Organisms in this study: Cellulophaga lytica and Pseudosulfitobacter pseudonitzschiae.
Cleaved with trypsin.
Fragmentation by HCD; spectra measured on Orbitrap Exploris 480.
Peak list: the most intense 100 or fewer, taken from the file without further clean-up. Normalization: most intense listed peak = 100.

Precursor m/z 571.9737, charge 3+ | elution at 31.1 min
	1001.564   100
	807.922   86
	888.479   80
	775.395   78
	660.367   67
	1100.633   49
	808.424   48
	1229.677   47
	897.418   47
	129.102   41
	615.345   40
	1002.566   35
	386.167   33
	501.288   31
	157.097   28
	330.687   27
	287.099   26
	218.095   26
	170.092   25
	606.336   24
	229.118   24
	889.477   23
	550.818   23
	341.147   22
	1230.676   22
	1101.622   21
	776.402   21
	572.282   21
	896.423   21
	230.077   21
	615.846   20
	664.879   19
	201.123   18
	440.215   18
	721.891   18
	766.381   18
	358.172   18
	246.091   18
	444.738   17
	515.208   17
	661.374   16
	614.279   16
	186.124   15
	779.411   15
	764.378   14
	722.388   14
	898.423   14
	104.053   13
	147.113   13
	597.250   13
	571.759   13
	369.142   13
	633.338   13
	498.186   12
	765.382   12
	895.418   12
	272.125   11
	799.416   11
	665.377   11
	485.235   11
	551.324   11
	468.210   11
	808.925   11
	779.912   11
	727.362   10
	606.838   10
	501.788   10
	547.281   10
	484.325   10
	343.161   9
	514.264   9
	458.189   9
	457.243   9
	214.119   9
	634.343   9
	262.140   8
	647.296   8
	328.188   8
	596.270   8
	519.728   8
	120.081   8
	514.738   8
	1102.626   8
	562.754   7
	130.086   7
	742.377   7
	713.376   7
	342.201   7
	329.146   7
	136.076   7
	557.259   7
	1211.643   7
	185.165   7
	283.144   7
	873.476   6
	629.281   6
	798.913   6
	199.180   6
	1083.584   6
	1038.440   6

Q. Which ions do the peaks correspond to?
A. 147.11 y1; 262.14 y2; 547.28 y4; 660.37 y5; 330.69 y5^2; 775.40 y6; 888.48 y7; 444.74 y7^2; 1001.56 y8; 501.29 y8^2; 1100.63 y9; 550.82 y9^2; 1229.68 y10; 615.35 y10^2; 664.88 y11^2; 721.89 y12^2; 779.41 y13^2; 807.92 y14^2; 157.10 b2; 272.13 b3; 386.17 b4; 485.24 b5; 614.28 b6; 130.09 y1-NH3; 606.34 y10-H2O^2; 713.38 y12-NH3^2; 798.91 y14-H2O^2; 799.42 y14-NH3^2; 369.14 b4-NH3; 468.21 b5-NH3; 596.27 b6-H2O; 597.25 b6-NH3; 129.10 a2; 358.17 a4; 457.24 a5; 186.12 int NV-CO; 201.12 int VE-CO; 214.12 int NV; 229.12 int VE; 230.08 int DN; 287.10 int GDN; 328.19 int VEV; 329.15 int DNV; 342.20 int EVL; 343.16 int NVE; 458.19 int DNVE; 514.26 int DIRE; 501.79 y8^2 13C; 551.32 y9^2 13C; 606.84 y10-H2O^2 13C; 615.85 y10^2 13C; 661.37 y5 13C; 665.38 y11^2 13C; 722.39 y12^2 13C; 776.40 y6 13C; 779.91 y13^2 13C; 808.42 y14^2 13C; 808.93 y14^2 13C2; 889.48 y7 13C; 1002.57 y8 13C; 1230.68 y10 13C

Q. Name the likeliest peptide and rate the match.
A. {"VGDNVEVLIDIREDK": "99%"}